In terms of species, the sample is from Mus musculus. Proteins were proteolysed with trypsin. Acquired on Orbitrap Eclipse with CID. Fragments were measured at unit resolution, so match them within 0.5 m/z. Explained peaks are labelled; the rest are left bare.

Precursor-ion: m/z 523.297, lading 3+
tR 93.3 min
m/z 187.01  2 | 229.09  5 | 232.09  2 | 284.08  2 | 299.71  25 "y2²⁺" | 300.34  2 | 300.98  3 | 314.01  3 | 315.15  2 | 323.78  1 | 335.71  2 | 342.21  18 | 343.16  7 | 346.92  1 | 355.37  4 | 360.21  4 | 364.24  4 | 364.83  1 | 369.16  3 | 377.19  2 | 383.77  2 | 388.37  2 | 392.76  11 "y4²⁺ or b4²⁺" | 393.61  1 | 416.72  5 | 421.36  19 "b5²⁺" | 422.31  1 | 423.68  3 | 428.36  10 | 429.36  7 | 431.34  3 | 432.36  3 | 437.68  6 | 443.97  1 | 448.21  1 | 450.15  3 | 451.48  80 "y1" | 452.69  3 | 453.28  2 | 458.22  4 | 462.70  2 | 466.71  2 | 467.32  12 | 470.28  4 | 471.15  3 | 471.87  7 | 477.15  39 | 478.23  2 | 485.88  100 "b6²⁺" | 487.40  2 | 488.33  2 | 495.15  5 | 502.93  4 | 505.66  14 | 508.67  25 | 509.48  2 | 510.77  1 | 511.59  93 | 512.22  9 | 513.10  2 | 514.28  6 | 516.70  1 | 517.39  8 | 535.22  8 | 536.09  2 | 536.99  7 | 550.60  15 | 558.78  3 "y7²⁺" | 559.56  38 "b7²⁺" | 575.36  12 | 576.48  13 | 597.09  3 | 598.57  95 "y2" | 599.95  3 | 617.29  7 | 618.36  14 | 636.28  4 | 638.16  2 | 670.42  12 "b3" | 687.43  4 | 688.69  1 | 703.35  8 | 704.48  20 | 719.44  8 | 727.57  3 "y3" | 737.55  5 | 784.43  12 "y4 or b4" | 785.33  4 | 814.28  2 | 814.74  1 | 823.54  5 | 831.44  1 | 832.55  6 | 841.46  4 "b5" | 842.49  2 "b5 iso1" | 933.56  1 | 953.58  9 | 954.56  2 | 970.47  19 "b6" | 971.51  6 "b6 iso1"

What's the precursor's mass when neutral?
The expression (m/z − 1.00728) × 3 evaluates to 1566.869 Da.

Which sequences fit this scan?
[TMTpro]-FAFNGEFK[TMTpro] (almost certain, 99%)

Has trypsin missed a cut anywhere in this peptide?
Zero missed sites.